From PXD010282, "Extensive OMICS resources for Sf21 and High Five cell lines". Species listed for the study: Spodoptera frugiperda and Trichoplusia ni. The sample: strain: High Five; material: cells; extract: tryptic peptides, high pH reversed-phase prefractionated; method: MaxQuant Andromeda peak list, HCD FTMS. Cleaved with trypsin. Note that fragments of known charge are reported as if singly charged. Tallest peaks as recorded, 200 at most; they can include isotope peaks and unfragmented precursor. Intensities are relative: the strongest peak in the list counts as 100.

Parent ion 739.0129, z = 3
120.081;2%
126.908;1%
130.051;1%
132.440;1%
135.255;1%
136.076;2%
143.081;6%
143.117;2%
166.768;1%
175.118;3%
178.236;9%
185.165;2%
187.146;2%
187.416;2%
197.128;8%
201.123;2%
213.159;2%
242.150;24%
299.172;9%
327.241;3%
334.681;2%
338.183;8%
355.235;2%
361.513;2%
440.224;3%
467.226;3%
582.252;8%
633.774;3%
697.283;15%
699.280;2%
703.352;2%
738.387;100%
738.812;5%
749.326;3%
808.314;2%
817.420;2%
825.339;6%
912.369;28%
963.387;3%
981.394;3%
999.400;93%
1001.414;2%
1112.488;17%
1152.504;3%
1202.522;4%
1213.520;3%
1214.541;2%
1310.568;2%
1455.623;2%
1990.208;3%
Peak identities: y8 999.400, y7 912.369, b3 242.150, y9 1112.488, y5 697.283, y2 338.183, y4 582.252, y6 825.339, b2 143.081, y10 1213.520, y3 467.226, y1 175.118, y8-H2O 981.394, a4 327.241, b4 355.235, y13 1455.623, b10 817.420, internal VI-CO 185.165, y6-NH3 808.314, Imm-F 120.081, internal VI 213.159, Imm-Y 136.076, internal LS 201.123
Suggested sequence: AAVIGGFSGGANTLSSQDDEYR [0.99]
Formula: C93H143N27O36
Intensity explained: 58%
Cleavages seen: 15 of 21
Residues whose order the peaks leave open: G5-G9, A11-N12